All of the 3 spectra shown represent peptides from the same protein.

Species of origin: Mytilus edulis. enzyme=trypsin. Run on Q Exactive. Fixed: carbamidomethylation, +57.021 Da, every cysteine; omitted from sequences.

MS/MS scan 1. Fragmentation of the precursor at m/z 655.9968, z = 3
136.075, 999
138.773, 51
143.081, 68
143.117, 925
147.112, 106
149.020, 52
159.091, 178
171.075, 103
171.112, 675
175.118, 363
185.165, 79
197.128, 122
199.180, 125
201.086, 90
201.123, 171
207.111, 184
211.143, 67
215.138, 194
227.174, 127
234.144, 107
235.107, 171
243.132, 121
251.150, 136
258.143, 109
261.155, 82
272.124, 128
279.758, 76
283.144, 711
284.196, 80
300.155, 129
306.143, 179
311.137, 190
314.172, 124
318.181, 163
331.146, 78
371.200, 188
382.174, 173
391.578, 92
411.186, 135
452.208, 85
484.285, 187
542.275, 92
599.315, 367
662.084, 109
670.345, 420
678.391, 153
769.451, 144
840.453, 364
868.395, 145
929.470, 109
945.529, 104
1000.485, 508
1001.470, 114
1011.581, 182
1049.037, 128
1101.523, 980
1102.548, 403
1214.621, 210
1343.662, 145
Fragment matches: 147.112 is y1; 234.144 is y2; 371.200 is y3; 484.285 is y4; 599.315 is y5; 300.155 is y5^2; 670.345 is y6; 840.453 is y8; 1000.485 is y9; 1101.523 is y10; 1214.621 is y11; 1343.662 is y12; 171.112 is b2; 318.181 is b3; 542.275 is y10-18^2; 143.117 is a2; 143.081 is int. AA; 197.128 is int. IT-18; 201.086 is int. AE; 207.111 is int. YA-28; 215.138 is int. IT; 235.107 is int. YA; 243.132 is int. EI; 251.150 is int. LH; 272.124 is int. AAE; 283.144 is int. FY-28; 306.143 is int. YAA; 311.137 is int. FY; 314.172 is int. AEI; 382.174 is int. FYA; 136.075 is Imm-Y
Best match: AVFYAAEITCGLADLHSK - 99%

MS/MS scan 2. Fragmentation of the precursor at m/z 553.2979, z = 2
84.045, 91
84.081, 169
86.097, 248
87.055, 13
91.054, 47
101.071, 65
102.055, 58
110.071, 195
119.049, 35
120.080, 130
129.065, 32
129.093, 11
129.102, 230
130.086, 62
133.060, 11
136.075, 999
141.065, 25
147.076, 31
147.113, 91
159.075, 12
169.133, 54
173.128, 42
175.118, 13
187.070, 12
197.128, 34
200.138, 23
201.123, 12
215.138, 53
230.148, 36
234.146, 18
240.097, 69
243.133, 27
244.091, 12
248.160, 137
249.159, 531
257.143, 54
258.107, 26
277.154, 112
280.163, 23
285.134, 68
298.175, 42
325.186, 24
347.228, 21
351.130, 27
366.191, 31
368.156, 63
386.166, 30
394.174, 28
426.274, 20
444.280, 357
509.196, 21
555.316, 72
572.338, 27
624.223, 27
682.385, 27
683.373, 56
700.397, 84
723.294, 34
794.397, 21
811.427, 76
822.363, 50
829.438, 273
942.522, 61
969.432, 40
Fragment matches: 147.113 is y1; 248.160 is y2; 347.228 is y3; 444.280 is y4; 572.338 is y5; 700.397 is y6; 829.438 is y7; 942.522 is y8; 277.154 is b2; 129.102 is y1-18; 130.086 is y1-17; 230.148 is y2-18; 426.274 is y4-18; 555.316 is y5-17; 682.385 is y6-18; 683.373 is y6-17; 811.427 is y7-18; 249.159 is a2; 169.133 is int. PV-28; 173.128 is int. VT-28; 197.128 is int. PV; 201.123 is int. VT; 215.138 is int. LE-28; 240.097 is int. EQ-18; 243.133 is int. LE; 258.107 is int. EQ; 280.163 is int. PVT-18; 298.175 is int. PVT; 325.186 is int. QPV; 368.156 is int. EQQ-18; 386.166 is int. EQQ; 84.045 is Imm-E-18; 84.081 is Imm-K-17; 86.097 is Imm-L/I; 101.071 is Imm-Q; 102.055 is Imm-E; 136.075 is Imm-Y
Best match: YLEQQPVTK - 99%

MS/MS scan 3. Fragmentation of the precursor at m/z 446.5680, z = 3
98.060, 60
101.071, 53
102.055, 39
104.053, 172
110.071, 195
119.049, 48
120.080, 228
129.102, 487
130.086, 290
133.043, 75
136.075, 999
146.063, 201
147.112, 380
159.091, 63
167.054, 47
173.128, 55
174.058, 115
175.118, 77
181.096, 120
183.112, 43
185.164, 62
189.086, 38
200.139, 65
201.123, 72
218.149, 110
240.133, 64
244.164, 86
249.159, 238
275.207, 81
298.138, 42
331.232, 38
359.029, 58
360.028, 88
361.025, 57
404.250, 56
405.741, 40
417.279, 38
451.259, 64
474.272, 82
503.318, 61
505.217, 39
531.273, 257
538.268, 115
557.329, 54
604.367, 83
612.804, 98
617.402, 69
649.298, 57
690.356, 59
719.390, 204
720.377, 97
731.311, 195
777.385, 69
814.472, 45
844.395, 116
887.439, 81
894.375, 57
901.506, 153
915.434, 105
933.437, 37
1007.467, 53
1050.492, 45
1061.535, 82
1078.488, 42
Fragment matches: 147.112 is y1; 218.149 is y2; 331.232 is y3; 557.329 is y5; 814.472 is y7; 901.506 is y8; 451.259 is y8^2; 1061.535 is y9; 531.273 is y9^2; 612.804 is y10^2; 1007.467 is b8; 129.102 is y1-18; 130.086 is y1-17; 200.139 is y2-18; 201.123 is y2-17; 249.159 is a2; 505.217 is int. CSTR; 102.055 is Imm-E; 133.043 is Imm-C(cam); 136.075 is Imm-Y
Best match: LYCSTRPELAK - 99%

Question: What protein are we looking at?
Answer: G protein-coupled receptor kinase (MEDL_46527, A0A8S3TJX5).

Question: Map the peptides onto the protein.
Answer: LYCSTRPELAK (23-33), YLEQQPVTK (174-182), AVFYAAEITCGLADLHSK (287-304).

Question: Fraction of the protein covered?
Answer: A total of 38 of 571 residues (7%).